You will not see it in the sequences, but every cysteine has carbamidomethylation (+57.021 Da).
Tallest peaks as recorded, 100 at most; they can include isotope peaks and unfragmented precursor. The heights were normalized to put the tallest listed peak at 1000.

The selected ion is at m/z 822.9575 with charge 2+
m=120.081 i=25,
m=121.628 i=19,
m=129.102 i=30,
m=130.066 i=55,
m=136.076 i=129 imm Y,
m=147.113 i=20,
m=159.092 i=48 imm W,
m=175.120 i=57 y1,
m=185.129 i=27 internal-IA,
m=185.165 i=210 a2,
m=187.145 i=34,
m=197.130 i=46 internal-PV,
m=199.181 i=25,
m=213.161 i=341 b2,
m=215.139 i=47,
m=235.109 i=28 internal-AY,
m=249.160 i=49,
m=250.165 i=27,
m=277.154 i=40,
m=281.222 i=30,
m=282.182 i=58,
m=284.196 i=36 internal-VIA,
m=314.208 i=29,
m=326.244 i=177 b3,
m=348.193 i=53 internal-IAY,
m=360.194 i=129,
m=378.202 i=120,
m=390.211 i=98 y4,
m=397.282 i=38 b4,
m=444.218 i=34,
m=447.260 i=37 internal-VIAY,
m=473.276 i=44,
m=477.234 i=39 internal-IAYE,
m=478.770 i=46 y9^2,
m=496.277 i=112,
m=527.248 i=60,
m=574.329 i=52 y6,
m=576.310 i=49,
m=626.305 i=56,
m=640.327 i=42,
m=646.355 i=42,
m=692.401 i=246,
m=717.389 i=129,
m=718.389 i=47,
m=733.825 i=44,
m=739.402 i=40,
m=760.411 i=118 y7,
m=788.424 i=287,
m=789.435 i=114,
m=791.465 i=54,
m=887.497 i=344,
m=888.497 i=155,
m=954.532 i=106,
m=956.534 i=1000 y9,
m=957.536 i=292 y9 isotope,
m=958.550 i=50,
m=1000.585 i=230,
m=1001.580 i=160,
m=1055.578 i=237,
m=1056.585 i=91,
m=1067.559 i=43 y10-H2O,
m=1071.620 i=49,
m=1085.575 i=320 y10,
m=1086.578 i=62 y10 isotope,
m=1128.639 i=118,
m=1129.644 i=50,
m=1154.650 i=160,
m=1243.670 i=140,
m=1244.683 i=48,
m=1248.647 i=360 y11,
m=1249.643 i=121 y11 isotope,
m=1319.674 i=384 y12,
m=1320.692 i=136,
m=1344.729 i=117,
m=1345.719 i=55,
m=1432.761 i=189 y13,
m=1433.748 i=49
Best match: IVIAYEPVWAIGTGR
Estimated probability: 99%
Runners-up: none
Modified residues: none
Monoisotopic mass: 1643.9035 Da
Precursor error: -1.9 ppm
Share of listed intensity explained: 50%
Backbone bonds with an ion: 9 of 14
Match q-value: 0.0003
Order taken from the database: I1-V2, P7-V8, A10-I11, G12-G14

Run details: Cleaved with trypsin. These are HCD spectra acquired on Q Exactive.